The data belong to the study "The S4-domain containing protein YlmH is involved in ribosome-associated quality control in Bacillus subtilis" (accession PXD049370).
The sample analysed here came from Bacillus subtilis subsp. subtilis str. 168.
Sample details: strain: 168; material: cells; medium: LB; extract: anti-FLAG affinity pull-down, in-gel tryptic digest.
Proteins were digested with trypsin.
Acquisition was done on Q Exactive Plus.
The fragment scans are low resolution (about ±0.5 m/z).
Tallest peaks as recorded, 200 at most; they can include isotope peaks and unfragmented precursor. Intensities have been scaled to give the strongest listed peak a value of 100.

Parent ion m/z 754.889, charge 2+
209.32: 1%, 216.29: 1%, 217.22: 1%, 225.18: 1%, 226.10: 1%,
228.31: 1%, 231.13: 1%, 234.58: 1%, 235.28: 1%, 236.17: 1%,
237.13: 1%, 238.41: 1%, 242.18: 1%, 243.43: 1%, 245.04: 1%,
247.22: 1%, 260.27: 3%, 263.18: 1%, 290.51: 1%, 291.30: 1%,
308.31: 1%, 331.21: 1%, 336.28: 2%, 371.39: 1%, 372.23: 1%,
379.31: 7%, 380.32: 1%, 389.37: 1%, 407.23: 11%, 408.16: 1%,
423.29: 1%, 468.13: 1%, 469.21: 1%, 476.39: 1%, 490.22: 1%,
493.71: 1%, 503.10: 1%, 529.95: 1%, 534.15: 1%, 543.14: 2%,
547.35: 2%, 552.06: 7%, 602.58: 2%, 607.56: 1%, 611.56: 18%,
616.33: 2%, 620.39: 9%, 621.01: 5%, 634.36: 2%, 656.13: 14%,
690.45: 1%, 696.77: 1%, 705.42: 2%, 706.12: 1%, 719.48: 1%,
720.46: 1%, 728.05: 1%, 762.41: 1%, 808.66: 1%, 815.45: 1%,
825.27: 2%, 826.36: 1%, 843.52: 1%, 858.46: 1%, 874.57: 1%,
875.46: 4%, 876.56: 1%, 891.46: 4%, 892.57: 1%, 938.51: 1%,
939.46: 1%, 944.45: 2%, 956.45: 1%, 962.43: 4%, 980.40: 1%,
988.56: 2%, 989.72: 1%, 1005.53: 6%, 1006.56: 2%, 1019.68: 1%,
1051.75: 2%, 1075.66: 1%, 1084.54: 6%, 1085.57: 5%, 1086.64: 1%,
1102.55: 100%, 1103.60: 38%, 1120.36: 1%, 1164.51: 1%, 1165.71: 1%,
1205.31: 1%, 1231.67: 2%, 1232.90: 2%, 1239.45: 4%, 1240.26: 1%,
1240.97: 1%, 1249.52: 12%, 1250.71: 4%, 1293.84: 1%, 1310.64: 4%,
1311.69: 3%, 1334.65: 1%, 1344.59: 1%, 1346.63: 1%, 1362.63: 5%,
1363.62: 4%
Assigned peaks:
y2 260.27
y5 547.35
y8 891.46
y9 1005.53
y10 1102.55
y11^2 620.39
y12 1310.64
y12^2 656.13
b4 407.23
b8 875.46
b9 962.43
b12 1249.52
b13 1362.63
y6-H2O 616.33
y10-H2O 1084.54
y11-H2O^2 611.56
b12-H2O 1231.67
a4 379.31
b4 isotope 408.16
b8 isotope 876.56
y8 isotope 892.57
y9 isotope 1006.56
y10 isotope 1103.60
b12 isotope 1250.71
y12 isotope 1311.69
b13 isotope 1363.62
First choice: VVAHPNEQSGTELK 0.99
Matched intensity: 75%
Cleavages seen: 9 of 13
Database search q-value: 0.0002
Organism: Bacillus subtilis
Observed mass: 1507.763 Da